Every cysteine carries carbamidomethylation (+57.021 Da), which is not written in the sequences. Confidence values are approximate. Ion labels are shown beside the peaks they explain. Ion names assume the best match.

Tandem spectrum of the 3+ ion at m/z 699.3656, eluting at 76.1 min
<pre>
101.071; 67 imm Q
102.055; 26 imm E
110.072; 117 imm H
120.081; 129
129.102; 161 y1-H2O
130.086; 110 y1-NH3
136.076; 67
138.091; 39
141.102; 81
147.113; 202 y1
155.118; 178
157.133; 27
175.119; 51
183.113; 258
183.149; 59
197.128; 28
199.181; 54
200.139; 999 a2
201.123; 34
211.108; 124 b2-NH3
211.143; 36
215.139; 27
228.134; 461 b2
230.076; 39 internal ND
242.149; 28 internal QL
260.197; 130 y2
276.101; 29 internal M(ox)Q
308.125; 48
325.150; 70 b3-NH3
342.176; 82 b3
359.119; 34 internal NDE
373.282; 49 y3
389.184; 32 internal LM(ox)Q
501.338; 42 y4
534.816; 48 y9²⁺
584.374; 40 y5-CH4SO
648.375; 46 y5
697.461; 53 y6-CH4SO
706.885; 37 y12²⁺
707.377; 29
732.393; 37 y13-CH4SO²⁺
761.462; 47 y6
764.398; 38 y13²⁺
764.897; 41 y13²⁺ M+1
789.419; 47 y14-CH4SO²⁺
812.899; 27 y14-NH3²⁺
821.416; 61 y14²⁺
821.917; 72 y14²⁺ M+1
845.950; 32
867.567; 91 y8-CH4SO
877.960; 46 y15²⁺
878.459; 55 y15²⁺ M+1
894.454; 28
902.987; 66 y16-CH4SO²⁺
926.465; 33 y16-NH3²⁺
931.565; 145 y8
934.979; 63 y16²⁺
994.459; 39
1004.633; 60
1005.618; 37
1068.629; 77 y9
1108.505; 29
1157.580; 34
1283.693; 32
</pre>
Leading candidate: NLNLNDESQHGLLM(ox)QLLK, confident, 99%
Calculated mass: 2095.0732 Da; From protein: Exportin-7 (XPO7, Q9UIA9); Protein positions: 204-221; Organism: Homo sapiens

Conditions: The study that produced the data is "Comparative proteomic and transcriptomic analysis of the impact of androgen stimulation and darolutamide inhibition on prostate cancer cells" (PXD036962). The sample derives from Homo sapiens. Conditions of this sample: strain: VCaP; material: prostate cancer cell line. The proteins underwent trypsin digestion. Fragmentation was carried out by HCD, with Q Exactive Plus as the instrument.